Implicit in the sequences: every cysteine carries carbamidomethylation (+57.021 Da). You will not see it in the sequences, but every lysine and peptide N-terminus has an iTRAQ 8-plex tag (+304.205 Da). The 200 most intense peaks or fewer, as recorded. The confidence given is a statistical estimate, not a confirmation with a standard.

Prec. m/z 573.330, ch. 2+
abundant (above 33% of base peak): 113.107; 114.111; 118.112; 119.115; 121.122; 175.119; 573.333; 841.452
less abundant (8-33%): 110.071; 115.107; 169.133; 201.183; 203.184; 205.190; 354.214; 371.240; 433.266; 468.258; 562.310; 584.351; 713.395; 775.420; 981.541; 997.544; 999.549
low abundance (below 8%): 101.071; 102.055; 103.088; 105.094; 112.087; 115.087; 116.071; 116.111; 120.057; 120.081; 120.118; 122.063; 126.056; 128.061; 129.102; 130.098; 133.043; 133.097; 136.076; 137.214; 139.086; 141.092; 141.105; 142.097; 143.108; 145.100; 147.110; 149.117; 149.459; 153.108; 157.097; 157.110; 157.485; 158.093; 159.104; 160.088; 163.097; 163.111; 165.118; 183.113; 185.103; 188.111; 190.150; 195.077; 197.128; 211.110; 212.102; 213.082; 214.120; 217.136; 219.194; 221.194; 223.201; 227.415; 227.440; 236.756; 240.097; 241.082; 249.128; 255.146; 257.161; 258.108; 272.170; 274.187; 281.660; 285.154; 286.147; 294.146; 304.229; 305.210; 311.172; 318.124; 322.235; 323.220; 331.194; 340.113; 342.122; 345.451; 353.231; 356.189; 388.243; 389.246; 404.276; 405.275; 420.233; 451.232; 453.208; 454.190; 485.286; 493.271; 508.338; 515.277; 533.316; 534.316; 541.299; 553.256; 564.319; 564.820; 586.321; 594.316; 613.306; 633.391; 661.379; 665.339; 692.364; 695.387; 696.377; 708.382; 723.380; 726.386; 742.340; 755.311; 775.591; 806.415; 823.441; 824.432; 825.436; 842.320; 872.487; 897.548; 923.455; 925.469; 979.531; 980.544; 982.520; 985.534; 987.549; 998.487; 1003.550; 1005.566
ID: QEVNPVR - 98%
Modifications: only the fixed ones | Chemical formula: C42[13C]7H84N15[15N]O15 | Theoretical neutral mass: 1144.6507 Da | Intensity explained: 62% | Backbone bonds with an ion: 6 of 6 | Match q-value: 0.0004 | Neutral mass: 1144.645 Da | Stretches of unproven order: none
Peak assignments: 119.12 is tag reporter, 121.12 is tag reporter, 113.11 is tag reporter, 118.11 is tag reporter, 114.11 is tag reporter, 175.12 is y1, 573.33 is p 2+, 115.11 is tag reporter, 775.42 is b4, 354.21 is y3-NH3, 562.31 is b2, 584.35 is y5, 433.27 is b1, 371.24 is y3, 713.40 is y6, 468.26 is y4-NH3, 661.38 is b3, 485.29 is y4, 158.09 is y1-NH3, 112.09 is Imm-R-NH3, 305.21 is whole tag, 534.32 is a2, 257.16 is y2-NH3, 405.28 is a1, 120.12 is tag reporter, 695.39 is y6-H2O, 101.07 is Imm-Q, 311.17 is internal-VNP, 633.39 is a3, 564.82 is p-NH3 2+, 564.32 is p-H2O 2+, 116.11 is tag reporter, 353.23 is y3-H2O, 102.06 is Imm-E, 274.19 is y2, 872.49 is b5, 696.38 is y6-NH3

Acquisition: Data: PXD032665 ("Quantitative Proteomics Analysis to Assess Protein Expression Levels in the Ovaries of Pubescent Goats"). Species sampled: Capra hircus. Recorded for this sample: strain: Anhui white goat; material: ovary; itraq mix: prepubertal and pubertal ovaries. The digest was prepared with trypsin. Data were collected on Q Exactive HF.